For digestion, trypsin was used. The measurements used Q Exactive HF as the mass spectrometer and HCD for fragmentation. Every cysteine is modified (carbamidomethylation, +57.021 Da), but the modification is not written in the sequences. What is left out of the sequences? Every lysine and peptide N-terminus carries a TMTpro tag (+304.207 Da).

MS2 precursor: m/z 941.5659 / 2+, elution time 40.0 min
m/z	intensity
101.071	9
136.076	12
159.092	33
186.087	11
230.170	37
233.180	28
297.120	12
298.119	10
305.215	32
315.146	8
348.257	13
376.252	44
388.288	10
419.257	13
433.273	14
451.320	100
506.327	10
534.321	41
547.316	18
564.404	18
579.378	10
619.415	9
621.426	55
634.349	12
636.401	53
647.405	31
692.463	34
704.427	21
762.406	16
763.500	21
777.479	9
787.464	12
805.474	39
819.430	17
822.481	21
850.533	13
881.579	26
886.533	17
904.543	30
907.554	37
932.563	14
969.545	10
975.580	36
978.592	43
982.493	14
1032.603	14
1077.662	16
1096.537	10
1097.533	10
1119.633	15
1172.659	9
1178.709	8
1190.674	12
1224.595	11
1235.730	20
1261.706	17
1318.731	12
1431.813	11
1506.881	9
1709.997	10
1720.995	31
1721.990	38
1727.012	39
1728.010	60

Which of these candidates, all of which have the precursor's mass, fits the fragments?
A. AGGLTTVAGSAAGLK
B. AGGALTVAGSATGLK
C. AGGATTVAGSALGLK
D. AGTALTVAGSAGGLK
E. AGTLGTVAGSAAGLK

Answer E: AGTLGTVAGSAAGLK.

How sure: 99%
Peak identities:
305.215: intact tag
348.257: a1
376.252: b1
433.273: b2
451.320: y1
506.327: a3
534.321: b3
564.404: y2
621.426: y3
647.405: b4
692.463: y4
704.427: b5
763.500: y5
777.479: a6
787.464: b6-H2O
805.474: b6
850.533: y6
886.533: b7-H2O
904.543: b7
907.554: y7
932.563: precursor-H2O^2
975.580: b8
978.592: y8
1032.603: b9
1077.662: y9
1119.633: b10
1172.659: b11-H2O
1178.709: y10
1190.674: b11
1235.730: y11
1261.706: b12
1318.731: b13
1431.813: b14
1506.881: y14